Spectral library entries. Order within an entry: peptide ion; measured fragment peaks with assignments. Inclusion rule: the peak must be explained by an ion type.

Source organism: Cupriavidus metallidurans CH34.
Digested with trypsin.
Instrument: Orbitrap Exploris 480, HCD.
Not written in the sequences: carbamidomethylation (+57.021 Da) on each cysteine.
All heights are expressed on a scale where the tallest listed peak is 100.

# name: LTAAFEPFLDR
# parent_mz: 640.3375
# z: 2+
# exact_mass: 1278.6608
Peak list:
175.119;91.5 "y1",
187.144;33.9 "a2",
197.128;52.0 "b2-H2O",
215.140;17.9 "b2",
244.129;12.7 "internal TAA",
268.165;35.1 "b3-H2O",
290.151;11.3 "internal AAF",
550.297;7.0 "y4",
647.351;100.0 "y5",
776.393;19.9 "y6",
923.463;41.6 "y7",
994.498;37.3 "y8",
1065.536;47.0 "y9",
1166.590;12.2 "y10"
END
Estimated confidence: confident

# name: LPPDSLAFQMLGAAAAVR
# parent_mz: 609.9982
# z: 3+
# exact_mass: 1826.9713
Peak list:
157.133;5.6 "internal LA-CO",
171.112;12.8 "internal LG",
175.119;23.3 "y1",
183.149;19.8 "a2",
185.129;6.4 "internal LA",
201.124;11.9 "internal SL",
211.144;11.5 "b2",
214.120;4.8 "internal AAA",
274.187;5.9 "y2",
276.134;7.1 "internal FQ",
310.141;5.8 "internal PPD",
328.197;5.0 "y3-NH3",
345.225;5.8 "y3",
416.266;18.1 "y4",
487.302;19.5 "y5",
510.255;5.2 "b5",
581.297;9.5 "internal PPDSLA",
615.358;100.0 "y7",
623.341;7.0 "b6",
676.372;8.1 "b7-H2O",
694.373;36.3 "b7",
728.451;28.0 "y8",
841.452;16.1 "b8",
859.477;23.9 "y9",
969.516;22.5 "b9",
970.503;12.2 "y10-NH3",
1100.555;6.4 "b10"
END
Estimated confidence: confident

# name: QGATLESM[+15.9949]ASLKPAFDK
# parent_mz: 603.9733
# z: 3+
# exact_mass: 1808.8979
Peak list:
168.076;13.4 "b2-H2O",
169.061;15.1 "b2-NH3",
186.088;24.2 "b2",
240.098;22.5 "b3-NH3",
257.125;12.7 "b3",
262.140;24.3 "y2",
341.144;30.6 "b4-NH3",
409.209;18.8 "y3",
431.193;22.8 "internal PAFD",
559.296;13.6 "y5-H2O",
577.298;100.0 "y5",
669.321;12.4 "b7-H2O",
670.336;19.1 "y12++",
705.391;27.0 "y6",
818.479;17.2 "y7",
905.512;28.7 "y8",
976.545;19.2 "y9"
END
Estimated confidence: confident

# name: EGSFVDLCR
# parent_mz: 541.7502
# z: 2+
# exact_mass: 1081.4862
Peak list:
120.081;100.0 "imm. F",
158.093;11.1 "y1-NH3",
159.076;6.4 "a2",
169.061;11.8 "b2-H2O",
175.119;58.2 "y1",
256.094;7.5 "b3-H2O",
318.124;7.6 "y2-NH3",
335.148;8.7 "y2",
448.234;26.3 "y3",
563.262;55.4 "y4",
662.329;36.9 "y5",
809.405;9.8 "y6",
896.432;5.7 "y7",
953.468;7.0 "y8"
END
Estimated confidence: confident